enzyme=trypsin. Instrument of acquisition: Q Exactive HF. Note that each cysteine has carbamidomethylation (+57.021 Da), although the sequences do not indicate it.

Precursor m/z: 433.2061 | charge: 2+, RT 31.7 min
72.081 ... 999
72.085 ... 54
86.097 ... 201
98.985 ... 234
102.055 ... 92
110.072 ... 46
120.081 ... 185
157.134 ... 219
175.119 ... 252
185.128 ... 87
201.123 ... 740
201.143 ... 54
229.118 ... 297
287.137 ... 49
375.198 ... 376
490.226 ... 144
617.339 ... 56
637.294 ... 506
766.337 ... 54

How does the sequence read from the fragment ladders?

For the precursor at m/z 433.2061 in charge state 2+, the neutral mass is 864.398 Da.

y ions in order from the C-terminus, measured from water plus a proton (19.018):
y1 175.119: +156.101 = R
y3 375.198: +200.079 = a gap that may be A + E (this step gives no order)
y4 490.226: +115.028 = D
y5 637.294: +147.068 = F
y6 766.337: +129.043 = E
Taking the last y ion from MH+ leaves 99.07 = V

Putting the steps together: VEFD<200.079>R. This is not a full sequence.

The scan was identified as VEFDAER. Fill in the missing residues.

200.079 = AE (calculated 200.080)
The whole peptide comes to 864.398 Da, against 864.398 measured.

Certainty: high
Matched peaks:
72.081: Imm-V
102.055: Imm-E
120.081: Imm-F
175.119: y1
201.123: a2
229.118: b2
287.137: y2-NH3
375.198: y3
490.226: y4
637.294: y5
766.337: y6